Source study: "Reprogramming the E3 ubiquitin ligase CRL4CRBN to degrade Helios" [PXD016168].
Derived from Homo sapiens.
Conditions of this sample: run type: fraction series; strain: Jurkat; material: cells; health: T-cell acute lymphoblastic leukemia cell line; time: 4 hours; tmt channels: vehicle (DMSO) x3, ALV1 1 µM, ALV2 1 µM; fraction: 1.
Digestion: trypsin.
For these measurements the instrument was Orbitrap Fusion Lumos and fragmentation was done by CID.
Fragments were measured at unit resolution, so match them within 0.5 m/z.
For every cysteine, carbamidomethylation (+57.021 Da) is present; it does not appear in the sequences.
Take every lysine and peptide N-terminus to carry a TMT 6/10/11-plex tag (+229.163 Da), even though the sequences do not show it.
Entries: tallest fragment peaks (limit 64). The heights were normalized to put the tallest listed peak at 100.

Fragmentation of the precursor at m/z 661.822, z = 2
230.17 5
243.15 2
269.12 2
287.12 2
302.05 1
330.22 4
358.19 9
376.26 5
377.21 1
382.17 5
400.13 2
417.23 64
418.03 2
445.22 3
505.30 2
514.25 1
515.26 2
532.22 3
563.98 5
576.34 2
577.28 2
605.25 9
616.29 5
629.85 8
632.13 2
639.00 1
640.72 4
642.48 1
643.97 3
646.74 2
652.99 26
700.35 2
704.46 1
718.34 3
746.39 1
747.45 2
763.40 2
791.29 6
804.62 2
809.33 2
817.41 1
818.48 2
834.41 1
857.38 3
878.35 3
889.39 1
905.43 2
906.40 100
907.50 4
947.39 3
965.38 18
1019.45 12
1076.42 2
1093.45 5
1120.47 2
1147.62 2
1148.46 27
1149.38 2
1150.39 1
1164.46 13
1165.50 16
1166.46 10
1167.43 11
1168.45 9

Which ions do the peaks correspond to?
y4 532.22; y5 +W 718.34; y7 +SC 965.38; b1 +Q 358.19; b2 +S 445.22; b3 +C 605.25; b4 +W 791.29; b5 +D 906.40; b6 +L 1019.45; b7 +E 1148.46; y3-NH3 400.13; y7-H2O 947.39; a1 330.22; a3 577.28; a7 1120.47; y3 or a2 417.23; precursor-H2O++ 652.99; b5 isotope 907.50; b7 isotope 1149.38

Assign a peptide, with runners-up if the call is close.
* QSCWDLER (99%)

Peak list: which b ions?
b1, b2, b3, b4, b5, b6 and b7.

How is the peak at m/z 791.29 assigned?
Ion b4 is the peak at m/z 791.29: the first 4 residues (QSCW), charge 1+.

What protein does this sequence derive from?
Golgin subfamily A member 3 (GOLGA3, Q08378), residues 475 to 482.